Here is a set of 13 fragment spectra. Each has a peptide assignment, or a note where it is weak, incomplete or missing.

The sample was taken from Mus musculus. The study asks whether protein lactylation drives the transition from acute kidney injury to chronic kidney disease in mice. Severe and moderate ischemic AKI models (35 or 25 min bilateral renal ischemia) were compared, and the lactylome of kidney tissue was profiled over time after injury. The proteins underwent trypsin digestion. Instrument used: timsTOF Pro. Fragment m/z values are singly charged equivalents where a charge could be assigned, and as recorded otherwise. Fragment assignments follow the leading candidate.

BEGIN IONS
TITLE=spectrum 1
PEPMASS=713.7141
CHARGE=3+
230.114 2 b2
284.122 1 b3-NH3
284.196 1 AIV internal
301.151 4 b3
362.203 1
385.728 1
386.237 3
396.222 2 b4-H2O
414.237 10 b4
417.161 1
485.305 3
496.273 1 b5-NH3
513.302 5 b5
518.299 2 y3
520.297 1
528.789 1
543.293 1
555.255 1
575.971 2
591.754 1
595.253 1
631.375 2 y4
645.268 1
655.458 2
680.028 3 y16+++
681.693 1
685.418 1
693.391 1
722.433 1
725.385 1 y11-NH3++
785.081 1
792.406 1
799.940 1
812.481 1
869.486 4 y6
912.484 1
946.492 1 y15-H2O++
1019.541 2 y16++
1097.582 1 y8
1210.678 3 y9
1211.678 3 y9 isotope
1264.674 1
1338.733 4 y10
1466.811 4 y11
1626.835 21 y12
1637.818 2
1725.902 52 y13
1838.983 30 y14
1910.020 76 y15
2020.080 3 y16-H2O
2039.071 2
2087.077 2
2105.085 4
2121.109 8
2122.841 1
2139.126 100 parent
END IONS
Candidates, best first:
  TQAIVC[+57.0215]QQLDLTHLK[+86.0368]ER 0.85
Mods: carbamidomethylation on C6 and hydroxyisobutyrylation on K15 | Theoretical neutral mass: 2138.1154 Da | Matched intensity: 86% | Bonds covered: 12 of 16 | Protein: ATP-binding cassette sub-family E member 1 (Abce1, P61222) | Protein's organism: Mus musculus

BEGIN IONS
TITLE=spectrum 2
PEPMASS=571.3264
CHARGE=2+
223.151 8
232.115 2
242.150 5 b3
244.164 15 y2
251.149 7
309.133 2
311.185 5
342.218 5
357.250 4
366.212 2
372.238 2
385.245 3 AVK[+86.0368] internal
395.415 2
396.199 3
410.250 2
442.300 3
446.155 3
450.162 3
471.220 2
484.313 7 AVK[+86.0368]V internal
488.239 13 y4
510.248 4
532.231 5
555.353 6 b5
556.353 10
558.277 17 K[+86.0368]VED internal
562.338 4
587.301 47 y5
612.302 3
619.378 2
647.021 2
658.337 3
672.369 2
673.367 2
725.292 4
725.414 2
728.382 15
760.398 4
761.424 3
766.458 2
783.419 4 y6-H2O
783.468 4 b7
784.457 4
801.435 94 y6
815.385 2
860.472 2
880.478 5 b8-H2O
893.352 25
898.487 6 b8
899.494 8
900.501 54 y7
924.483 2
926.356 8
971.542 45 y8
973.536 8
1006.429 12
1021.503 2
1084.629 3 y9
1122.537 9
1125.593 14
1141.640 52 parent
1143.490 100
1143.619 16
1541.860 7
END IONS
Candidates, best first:
  GLAVK[+86.0368]VEDPK 0.90
Mods: hydroxyisobutyrylation on K5 | Theoretical neutral mass: 1140.6390 Da | Matched intensity: 53% | Bonds covered: 8 of 9 | Protein: ADP-ribose glycohydrolase MACROD1 (Macrod1, Q922B1) | Protein's organism: Mus musculus

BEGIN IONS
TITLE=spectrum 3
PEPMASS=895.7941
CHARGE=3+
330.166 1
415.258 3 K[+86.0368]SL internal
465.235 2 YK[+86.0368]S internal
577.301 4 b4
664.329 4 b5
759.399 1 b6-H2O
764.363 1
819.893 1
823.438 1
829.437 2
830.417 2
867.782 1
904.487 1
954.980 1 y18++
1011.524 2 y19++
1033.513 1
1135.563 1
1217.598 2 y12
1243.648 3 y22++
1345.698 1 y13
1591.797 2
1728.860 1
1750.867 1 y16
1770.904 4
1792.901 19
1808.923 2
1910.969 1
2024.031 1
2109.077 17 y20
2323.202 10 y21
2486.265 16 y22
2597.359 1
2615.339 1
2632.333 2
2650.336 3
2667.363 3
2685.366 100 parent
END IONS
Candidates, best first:
  AQYK[+86.0368]SLTGIEYKPVSATGAEDKDK 0.40

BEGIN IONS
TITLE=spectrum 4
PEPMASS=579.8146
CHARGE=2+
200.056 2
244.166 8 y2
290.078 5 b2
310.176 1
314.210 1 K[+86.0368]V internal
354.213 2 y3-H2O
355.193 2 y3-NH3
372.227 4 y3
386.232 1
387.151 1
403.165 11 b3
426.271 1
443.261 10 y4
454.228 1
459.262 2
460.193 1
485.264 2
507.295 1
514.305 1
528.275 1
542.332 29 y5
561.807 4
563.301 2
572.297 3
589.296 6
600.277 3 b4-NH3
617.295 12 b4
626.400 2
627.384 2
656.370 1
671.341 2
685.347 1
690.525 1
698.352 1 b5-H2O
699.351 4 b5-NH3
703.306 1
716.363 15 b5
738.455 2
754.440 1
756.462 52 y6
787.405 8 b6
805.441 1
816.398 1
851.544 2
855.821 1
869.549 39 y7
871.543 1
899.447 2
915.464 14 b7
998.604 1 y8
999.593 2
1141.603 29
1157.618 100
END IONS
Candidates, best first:
  C[+57.0215]EIK[+86.0368]VAQPK 0.90
Mods: carbamidomethylation on C1 and hydroxyisobutyrylation on K4 | Theoretical neutral mass: 1157.6114 Da | Matched intensity: 55% | Bonds covered: 7 of 8

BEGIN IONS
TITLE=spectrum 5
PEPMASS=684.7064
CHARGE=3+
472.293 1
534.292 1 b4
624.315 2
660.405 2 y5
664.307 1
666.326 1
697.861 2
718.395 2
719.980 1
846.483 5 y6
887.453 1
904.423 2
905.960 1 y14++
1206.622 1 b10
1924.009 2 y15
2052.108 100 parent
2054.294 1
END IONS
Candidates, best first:
  KLYEHEVVAHWIAK[+86.0368]SR 0.35

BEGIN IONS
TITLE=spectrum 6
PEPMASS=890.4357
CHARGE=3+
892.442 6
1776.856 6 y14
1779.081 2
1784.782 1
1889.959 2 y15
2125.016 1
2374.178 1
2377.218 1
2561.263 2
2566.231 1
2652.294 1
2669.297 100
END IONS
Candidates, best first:
  FFQEEVIPHHTEWEK[+114.0429]AGEVSR 0.25

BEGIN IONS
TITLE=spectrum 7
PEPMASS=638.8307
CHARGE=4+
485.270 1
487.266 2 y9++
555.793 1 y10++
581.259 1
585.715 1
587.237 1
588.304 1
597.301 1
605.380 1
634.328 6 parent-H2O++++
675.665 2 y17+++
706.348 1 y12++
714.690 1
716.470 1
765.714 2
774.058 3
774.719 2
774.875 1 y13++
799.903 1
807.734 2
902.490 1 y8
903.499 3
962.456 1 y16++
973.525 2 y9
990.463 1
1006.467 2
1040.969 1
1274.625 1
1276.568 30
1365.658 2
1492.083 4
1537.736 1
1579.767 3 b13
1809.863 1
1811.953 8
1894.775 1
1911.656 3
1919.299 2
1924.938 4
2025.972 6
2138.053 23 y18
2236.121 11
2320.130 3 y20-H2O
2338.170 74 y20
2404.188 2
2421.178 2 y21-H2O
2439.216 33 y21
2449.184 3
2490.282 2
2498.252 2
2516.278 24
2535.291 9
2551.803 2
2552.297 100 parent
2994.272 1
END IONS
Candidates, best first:
  LTTVLTTHHHWDHAGGNEK[+58.0055]LVK 0.30

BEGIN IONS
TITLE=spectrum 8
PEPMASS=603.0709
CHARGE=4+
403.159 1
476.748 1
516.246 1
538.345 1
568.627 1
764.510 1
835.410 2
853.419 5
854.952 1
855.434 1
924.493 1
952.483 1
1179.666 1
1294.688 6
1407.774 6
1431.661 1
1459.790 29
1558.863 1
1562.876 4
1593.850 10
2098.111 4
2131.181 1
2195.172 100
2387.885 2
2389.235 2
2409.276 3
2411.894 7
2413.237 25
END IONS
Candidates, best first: no confident match

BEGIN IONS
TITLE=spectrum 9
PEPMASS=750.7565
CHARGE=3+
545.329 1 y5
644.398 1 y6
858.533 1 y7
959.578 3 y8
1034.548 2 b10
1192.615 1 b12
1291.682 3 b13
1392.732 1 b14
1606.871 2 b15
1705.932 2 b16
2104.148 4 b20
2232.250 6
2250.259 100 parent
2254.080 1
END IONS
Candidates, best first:
  KPMVLGHEAAGTVTK[+86.0368]VGELVK 0.40

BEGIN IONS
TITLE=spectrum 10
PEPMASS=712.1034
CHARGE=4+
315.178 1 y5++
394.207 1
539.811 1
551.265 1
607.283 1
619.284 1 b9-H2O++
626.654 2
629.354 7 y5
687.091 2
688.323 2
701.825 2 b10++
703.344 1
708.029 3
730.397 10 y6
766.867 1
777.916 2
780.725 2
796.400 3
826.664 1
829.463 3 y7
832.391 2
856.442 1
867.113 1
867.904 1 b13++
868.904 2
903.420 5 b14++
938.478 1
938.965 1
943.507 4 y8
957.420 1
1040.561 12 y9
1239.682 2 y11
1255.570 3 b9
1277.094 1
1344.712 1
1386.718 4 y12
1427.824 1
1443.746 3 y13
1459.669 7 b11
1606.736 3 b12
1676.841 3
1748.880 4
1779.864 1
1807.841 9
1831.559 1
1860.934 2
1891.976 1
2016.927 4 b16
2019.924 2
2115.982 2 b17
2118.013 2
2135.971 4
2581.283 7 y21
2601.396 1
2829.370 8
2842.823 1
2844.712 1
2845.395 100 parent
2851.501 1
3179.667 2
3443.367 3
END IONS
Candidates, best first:
  TYLEHHMEK[+86.0368]FGFQAPNVTFLHGR 0.75

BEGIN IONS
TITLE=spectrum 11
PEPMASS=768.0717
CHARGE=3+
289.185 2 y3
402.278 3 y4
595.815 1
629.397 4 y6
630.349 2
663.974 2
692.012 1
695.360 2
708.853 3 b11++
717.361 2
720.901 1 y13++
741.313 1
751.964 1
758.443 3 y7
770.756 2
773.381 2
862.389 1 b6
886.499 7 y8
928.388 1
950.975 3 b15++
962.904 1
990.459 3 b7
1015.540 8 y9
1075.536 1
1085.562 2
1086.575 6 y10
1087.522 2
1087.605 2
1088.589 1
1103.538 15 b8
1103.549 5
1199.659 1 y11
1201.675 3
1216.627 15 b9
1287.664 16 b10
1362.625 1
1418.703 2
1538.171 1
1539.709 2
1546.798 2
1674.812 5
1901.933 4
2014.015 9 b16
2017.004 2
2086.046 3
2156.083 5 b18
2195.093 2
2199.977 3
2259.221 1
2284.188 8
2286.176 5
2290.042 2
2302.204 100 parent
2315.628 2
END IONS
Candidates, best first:
  M[+15.9949]KDEQK[+86.0368]QLLAEQENIIAAK 0.55
  M[+15.9949]K[+86.0368]DEQKQLLAEQENIIAAK 0.35
The peaks do not settle the modification site.
Protein: Guanylate-binding protein 2 (Gbp2, Q9Z0E6) | Protein's organism: Mus musculus

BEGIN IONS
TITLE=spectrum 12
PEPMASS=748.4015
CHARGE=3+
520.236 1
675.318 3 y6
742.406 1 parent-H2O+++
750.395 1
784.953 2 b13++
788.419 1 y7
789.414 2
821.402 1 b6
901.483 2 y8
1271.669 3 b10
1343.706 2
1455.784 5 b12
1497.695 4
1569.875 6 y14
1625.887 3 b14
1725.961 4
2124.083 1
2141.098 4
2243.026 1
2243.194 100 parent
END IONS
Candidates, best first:
  ANK[+86.0368]HHFLHSLALLGVPSC[+57.0215]R 0.35

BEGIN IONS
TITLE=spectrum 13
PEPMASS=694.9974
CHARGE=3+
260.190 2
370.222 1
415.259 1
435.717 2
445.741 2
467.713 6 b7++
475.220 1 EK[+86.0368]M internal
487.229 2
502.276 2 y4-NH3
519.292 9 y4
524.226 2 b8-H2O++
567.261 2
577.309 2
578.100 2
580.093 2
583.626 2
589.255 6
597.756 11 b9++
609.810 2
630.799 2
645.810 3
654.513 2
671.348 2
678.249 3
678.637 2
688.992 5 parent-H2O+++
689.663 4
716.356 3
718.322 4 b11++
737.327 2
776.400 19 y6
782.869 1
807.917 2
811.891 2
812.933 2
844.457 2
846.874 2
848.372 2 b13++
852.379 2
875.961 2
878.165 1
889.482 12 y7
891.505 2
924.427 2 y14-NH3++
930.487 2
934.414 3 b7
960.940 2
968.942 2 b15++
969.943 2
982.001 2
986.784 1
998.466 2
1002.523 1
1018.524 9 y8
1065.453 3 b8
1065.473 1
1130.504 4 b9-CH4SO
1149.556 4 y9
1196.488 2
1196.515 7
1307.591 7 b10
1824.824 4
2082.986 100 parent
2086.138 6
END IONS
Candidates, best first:
  AM[+15.9949]KDEEK[+86.0368]MELQEMQLK 0.65
  AM[+15.9949]K[+86.0368]DEEKMELQEMQLK 0.15
The peaks do not settle the modification site.